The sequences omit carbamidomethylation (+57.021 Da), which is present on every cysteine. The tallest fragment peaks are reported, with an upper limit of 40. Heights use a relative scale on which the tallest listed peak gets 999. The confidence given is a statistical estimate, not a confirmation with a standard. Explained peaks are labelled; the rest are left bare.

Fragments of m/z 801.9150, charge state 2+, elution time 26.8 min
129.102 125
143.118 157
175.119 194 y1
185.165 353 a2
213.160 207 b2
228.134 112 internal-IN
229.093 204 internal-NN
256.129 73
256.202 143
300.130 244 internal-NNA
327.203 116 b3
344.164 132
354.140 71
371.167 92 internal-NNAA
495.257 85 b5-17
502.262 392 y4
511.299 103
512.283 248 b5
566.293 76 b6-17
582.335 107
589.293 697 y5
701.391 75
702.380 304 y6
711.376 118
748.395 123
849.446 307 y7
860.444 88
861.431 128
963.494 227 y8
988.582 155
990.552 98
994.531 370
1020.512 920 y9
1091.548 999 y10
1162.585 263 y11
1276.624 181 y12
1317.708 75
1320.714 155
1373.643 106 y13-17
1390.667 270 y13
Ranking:
  VINNAAGNFISPTER: 0.99
Mods: none
Chemical formula: C69H111N21O23
Precursor error: -0.5 ppm
Bond coverage: 11 of 14
Source protein: 2,4-dienoyl-CoA reductase [(3E)-enoyl-CoA-producing], mitochondrial (DECR1, Q16698)
Species: Homo sapiens
Precursor neutral mass: 1601.815 Da
Order taken from the database: V1-I2, P12-E14

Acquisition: The analysed material came from Homo sapiens. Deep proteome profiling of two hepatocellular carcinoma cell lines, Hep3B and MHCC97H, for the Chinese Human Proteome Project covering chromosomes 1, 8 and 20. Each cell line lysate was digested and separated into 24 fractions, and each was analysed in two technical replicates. Conditions of this sample: run type: fraction series; strain: Hep3B; material: cells; health: hepatocellular carcinoma; method: Q Exactive, data-dependent LC-MS/MS; fraction: fraction 9. The peptide ions were fragmented by HCD.